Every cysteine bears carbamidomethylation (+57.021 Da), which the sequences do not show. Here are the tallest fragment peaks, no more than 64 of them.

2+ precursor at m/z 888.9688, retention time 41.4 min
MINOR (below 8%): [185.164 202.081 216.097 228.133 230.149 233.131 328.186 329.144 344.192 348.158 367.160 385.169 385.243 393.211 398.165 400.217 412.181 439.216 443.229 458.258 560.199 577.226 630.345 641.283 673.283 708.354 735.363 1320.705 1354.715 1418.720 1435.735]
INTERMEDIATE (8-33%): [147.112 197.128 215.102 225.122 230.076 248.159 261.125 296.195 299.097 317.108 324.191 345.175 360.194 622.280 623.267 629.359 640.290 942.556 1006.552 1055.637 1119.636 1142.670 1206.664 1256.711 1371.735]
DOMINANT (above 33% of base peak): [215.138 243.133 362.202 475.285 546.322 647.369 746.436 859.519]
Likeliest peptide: ELVDNSLM(ox)LVTALNTK (0.99)
Chemical formula: C76H133N19O27S; Theoretical neutral mass: 1775.9339 Da; Precursor mass error: -6.1 ppm; Share of listed intensity explained: 87%; Bond coverage: 14 of 15; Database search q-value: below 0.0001; From protein: Fumarate hydratase class II (fumC, A5FAJ1); Species: Flavobacterium johnsoniae; Precursor neutral mass: 1775.923 Da; Stretches of unproven order: E1-L2
Matched peaks: 147.112 [y1], 202.081 [int(NS)], 215.102 [int(VD)], 215.138 [a2], 216.097 [int(NT)], 225.122 [b2-18], 228.133 [int(LN)], 230.076 [int(DN)], 230.149 [y2-18], 233.131 [int(LM(ox)-28)], 243.133 [b2], 248.159 [y2], 261.125 [int(LM(ox))], 299.097 [int(DNS-18)], 317.108 [int(DNS)], 324.191 [b3-18], 328.186 [int(LVD)], 329.144 [int(VDN)], 344.192 [y3-18], 345.175 [y3-17], 348.158 [int(SLM(ox))], 360.194 [int(M(ox)LV)], 362.202 [y3], 385.243 [int(LVTA)], 400.217 [int(TALN)], 439.216 [b4-18], 458.258 [y4-17], 475.285 [y4], 546.322 [y5], 629.359 [y6-18], 630.345 [y6-17], 640.290 [b6-18], 647.369 [y6], 746.436 [y7], 859.519 [y8], 942.556 [y9-64], 1006.552 [y9], 1055.637 [y10-64], 1119.636 [y10], 1142.670 [y11-64], 1206.664 [y11], 1256.711 [y12-64], 1320.705 [y12], 1371.735 [y13-64], 1418.720 [y13-17], 1435.735 [y13]

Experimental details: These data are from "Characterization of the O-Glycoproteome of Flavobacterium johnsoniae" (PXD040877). Sample organism: Flavobacterium johnsoniae UW101. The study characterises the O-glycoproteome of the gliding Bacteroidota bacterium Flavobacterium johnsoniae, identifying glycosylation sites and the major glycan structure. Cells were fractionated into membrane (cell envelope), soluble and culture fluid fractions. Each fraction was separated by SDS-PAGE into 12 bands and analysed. The sample: strain: UW101; material: soluble fraction; extract: SDS-PAGE gel bands, trypsin digest. The proteins had been digested by trypsin. Recorded on Orbitrap Fusion Lumos.